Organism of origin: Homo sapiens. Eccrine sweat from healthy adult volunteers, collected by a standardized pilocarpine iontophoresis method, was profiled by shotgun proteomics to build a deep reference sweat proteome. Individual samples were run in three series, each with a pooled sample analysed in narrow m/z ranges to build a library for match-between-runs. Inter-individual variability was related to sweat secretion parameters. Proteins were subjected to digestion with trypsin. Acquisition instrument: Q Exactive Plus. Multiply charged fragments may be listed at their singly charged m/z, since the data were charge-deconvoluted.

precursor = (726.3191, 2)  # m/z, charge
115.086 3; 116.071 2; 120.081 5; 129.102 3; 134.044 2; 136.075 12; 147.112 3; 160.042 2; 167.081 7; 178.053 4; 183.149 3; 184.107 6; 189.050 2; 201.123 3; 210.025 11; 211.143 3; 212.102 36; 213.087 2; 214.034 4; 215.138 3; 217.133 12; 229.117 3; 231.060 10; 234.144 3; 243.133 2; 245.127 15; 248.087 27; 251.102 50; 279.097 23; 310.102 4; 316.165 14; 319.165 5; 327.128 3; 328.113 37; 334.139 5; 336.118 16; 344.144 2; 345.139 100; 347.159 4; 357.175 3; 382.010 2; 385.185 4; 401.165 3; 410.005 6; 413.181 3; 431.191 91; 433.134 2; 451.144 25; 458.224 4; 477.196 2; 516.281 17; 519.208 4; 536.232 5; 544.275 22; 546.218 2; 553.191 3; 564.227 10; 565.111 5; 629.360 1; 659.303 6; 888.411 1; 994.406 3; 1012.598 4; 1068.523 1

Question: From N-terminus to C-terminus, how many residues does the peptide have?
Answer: It contains 13 residues.

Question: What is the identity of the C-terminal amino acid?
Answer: That is aspartate (D).

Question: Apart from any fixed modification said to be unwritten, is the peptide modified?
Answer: No, none to report.

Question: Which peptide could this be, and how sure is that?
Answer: DYGDLPFADIPND
Reliability: very high

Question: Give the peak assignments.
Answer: 120.081 is Imm-F | 134.044 is y1 | 136.075 is Imm-Y | 183.149 is int LP-CO | 184.107 is int PN-CO | 201.123 is int DL-CO | 211.143 is int LP | 212.102 is int PN | 217.133 is int PF-CO | 229.117 is int DL | 231.060 is y2-NH3 | 245.127 is int PF | 248.087 is y2 | 251.102 is a2 | 279.097 is b2 | 316.165 is int PFA | 327.128 is y3-H2O | 328.113 is y3-NH3 | 334.139 is int FAD | 336.118 is b3 | 345.139 is y3 | 431.191 is int PFAD | 433.134 is b4-H2O | 451.144 is b4 | 458.224 is y4 | 536.232 is a5 | 544.275 is int PFADI | 546.218 is b5-H2O | 564.227 is b5 | 888.411 is y8 | 994.406 is b9

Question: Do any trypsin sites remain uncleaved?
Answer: There are none.